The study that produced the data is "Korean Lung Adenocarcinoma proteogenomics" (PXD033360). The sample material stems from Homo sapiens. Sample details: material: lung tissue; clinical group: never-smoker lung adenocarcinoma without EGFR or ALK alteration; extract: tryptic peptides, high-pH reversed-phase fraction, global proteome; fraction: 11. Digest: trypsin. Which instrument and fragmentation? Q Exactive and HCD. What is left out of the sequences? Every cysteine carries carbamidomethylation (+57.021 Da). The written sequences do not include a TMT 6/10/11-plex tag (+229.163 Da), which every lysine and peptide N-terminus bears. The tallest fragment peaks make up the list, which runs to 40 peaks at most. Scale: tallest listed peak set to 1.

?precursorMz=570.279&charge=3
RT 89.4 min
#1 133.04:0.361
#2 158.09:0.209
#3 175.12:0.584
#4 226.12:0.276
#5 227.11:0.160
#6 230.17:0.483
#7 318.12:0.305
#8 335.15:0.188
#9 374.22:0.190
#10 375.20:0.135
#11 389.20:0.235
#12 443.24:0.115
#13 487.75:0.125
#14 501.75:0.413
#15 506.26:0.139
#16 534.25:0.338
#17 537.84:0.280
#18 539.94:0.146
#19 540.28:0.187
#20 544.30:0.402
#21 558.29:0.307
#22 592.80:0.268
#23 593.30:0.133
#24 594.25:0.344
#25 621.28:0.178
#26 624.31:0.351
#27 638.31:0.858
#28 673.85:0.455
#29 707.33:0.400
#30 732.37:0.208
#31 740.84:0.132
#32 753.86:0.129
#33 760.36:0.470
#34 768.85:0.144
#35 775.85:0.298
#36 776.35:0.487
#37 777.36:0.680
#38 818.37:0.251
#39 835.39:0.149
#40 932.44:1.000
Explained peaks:
  133.04 C(cam) immonium
  158.09 y1-NH3
  175.12 y1
  226.12 PQ internal
  230.17 intact tag
  318.12 y2-NH3
  335.15 y2
  374.22 b2
  389.20 b5²⁺
  501.75 b7²⁺
  506.26 a3
  534.25 b3
  558.29 b8²⁺
  594.25 y4
  621.28 b4
  638.31 b9²⁺
  707.33 y5
  760.36 b5-NH3
  818.37 y6-NH3
  835.39 y6
  932.44 y7
Best hit: GSCSRPQLCVCR [0.99]
Modifications: only the fixed ones | Chemical formula: C64[13C]4H118N23[15N]O21S3 | Calculated mass: 1707.8170 Da | Bond coverage: 10 of 11 | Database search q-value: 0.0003 | Protein's organism: Homo sapiens | Observed mass: 1707.815 Da